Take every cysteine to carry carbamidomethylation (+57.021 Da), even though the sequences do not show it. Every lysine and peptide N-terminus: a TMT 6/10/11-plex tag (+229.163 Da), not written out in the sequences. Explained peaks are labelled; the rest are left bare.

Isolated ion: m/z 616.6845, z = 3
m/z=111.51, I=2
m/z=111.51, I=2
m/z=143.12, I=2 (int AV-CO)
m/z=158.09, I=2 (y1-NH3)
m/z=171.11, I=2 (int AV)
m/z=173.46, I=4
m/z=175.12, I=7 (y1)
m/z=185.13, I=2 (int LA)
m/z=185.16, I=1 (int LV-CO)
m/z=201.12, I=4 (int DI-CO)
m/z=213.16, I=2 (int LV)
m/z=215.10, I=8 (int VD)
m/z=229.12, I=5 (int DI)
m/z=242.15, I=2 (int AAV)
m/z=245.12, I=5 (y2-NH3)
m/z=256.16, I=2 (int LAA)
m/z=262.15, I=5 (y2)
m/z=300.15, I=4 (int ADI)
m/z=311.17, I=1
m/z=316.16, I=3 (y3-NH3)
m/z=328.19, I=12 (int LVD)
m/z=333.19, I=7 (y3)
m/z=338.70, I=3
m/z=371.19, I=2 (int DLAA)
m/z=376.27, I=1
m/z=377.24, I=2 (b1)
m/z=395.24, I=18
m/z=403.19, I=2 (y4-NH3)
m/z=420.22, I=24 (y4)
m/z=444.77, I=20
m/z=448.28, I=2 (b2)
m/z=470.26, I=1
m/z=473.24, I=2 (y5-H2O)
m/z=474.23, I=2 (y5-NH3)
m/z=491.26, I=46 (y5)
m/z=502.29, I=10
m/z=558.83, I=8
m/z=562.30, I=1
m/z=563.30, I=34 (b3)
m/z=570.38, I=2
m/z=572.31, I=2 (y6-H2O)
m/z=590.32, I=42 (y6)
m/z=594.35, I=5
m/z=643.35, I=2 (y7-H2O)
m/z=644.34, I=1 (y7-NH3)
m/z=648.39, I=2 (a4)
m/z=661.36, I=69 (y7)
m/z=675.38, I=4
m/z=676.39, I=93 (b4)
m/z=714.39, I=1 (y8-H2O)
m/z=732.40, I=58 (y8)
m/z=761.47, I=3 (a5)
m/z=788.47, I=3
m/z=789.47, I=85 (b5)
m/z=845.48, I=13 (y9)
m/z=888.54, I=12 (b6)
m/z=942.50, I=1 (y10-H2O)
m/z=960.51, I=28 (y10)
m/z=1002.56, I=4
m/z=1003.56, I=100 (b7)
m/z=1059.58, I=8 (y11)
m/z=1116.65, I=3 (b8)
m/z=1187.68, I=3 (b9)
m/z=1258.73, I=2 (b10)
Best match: FADILVDLAAVASASR (very strong)
Modified residues: only the fixed ones; Formula: C80[13C]4H139N20[15N]O25; Mass error: -2.1 ppm; Explained intensity: 89%; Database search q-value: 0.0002; Species: Chaetomium thermophilum

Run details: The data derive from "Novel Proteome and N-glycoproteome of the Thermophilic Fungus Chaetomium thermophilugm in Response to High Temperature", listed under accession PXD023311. This one is from Thermochaetoides thermophila. Recorded for this sample: strain: CGMCC 3.17990; material: mycelium; medium: CCM medium; time: 3 days growth; temperature: 30, 50 and 55 °C mixed in one TMT set; fraction: 3. For digestion, trypsin was used. Acquired on Q Exactive Plus with HCD.